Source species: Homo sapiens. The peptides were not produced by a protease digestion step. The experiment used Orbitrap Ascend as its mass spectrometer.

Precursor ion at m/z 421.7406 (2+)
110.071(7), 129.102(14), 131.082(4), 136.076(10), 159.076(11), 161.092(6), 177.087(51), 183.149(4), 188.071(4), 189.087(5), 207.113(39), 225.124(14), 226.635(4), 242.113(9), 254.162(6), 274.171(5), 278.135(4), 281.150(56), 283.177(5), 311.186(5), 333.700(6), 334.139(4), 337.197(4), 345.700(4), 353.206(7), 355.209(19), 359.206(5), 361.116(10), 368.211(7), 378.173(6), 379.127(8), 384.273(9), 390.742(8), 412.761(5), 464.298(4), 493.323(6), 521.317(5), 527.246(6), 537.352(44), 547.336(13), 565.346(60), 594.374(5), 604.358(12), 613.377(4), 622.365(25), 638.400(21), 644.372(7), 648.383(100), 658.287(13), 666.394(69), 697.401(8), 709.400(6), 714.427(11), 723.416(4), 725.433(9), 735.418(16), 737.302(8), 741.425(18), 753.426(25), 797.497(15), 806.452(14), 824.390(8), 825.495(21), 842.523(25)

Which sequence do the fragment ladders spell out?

The precursor, m/z 421.7406 with charge state 2+, has neutral mass 841.467 Da.

y series, read from the C-terminus, starting from water plus a proton (19.018):
y2 177.087: +158.069 = a mass that would fit A + S, or G + T
y3 278.135: +101.048 = T
y? 644.372: +366.237 = a gap that this step does not resolve
y? 741.425: +97.053 = P
From the last y ion up to MH+: 101.05 = T

The b series goes from the N-terminus, and its starting value is a proton (1.007):
b? 355.209: +354.202 = a gap that this step does not resolve
b? 565.346: +210.137 = a mass that would fit L/I + P
b? 666.394: +101.048 = T
b? 753.426: +87.032 = S
From the end of the b ladder to the whole peptide (MH+, less water): 71.04 = A

b 355.209 plus y 644.372 differs from the neutral mass plus two protons by 156.10 = R

Result: TPR[gap 210.137]TSA, incomplete where a mass is shown.

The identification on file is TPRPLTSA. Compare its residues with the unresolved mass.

PL accounts for the 210.137 gap (calc. 210.137).
The whole peptide comes to 841.466 Da, against 841.467 measured.

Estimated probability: 0.99
Fragment ions: y2 = 177.087 | y3 = 278.135 | y6 = 644.372 | y7 = 741.425 | b3 = 355.209 | b4++ = 226.635 | b5 = 565.346 | b5++ = 283.177 | b6 = 666.394 | b6++ = 333.700 | b7 = 753.426 | y2-H2O = 159.076 | y7-H2O = 723.416 | b3-H2O = 337.197 | b5-H2O = 547.336 | b5-H2O++ = 274.171 | b6-H2O = 648.383 | b7-H2O = 735.418 | b7-H2O++ = 368.211 | a5 = 537.352 | a6 = 638.400 | a7 = 725.433 | int TS-CO = 161.092 | int TS = 189.087 | int PR = 254.162 | int PRPL = 464.298